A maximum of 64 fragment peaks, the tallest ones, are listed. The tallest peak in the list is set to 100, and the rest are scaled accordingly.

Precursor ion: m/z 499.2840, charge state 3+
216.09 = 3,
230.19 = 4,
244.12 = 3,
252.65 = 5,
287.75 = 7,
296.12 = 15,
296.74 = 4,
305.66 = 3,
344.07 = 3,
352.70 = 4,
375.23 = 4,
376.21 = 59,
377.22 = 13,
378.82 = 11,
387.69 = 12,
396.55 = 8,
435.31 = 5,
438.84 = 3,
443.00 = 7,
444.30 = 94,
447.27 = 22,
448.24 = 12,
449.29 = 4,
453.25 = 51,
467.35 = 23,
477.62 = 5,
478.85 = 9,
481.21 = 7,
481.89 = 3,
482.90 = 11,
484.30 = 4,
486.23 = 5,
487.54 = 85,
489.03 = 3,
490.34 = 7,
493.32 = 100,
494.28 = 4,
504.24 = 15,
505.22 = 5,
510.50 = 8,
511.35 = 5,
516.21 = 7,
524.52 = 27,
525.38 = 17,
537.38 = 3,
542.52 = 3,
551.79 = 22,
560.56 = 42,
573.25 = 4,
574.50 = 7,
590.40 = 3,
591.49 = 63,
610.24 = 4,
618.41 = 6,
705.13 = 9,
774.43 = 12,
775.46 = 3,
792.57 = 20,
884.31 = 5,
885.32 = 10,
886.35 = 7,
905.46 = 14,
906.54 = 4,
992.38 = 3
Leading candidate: [+229.1629]-SETASSLSQK[+229.1629] (prob. 0.99)
Modified residues: a TMT 6/10/11-plex tag on the N-terminus and a TMT 6/10/11-plex tag on K10 | Elemental formula: C57[13C]8H112N14[15N]2O23 | Precursor error: +0.4 ppm | Share of listed intensity explained: 58% | Neutral mass: 1494.830 Da
Fragment ions: precursor-H2O+++ = 493.32, b7-H2O++ = 444.30, y3 = 591.49, y1 = 376.21, b7++ = 453.25, b9++ = 560.56, b9-H2O++ = 551.79, b6 = 792.57, y3++ = 296.12, y2 = 504.24, b7 = 905.46, y1 13C = 377.22, y5-NH3 or b6-H2O = 774.43, b5 = 705.13, b4 = 618.41, y2 13C = 505.22, b7 13C = 906.54, b8 = 992.38

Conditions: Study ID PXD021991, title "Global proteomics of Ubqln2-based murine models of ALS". Organisms in this study: Homo sapiens and Mus musculus. The sample: material: hippocampus; tmt channels: Ubqln2 knockout and wild type littermates mixed; method: TMT10-plex SPS-MS3, Orbitrap Fusion; fraction: 3. The digesting enzyme was trypsin. Dissociation method: CID. Low-resolution MS/MS; allow 0.5 m/z on fragment masses.